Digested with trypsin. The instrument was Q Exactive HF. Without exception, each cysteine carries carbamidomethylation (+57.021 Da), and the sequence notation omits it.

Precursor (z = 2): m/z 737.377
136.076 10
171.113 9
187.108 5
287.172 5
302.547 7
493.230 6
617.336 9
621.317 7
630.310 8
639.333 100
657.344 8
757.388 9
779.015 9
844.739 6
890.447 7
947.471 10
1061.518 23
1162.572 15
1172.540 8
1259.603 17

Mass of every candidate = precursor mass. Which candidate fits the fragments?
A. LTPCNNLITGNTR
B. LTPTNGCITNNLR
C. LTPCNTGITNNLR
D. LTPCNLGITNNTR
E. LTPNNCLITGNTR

Pick B, LTPTNGCITNNLR. The number of matched b and y ions is 3 for A, 7 for B, 4 for C, 3 for D and 3 for E.

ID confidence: confident
Matched peaks: 1061.518 is y9, 1259.603 is y11, 1162.572 is y10, 947.471 is y8, 617.336 is y5, 630.310 is y11^2, 890.447 is y7, 621.317 is y11-H2O^2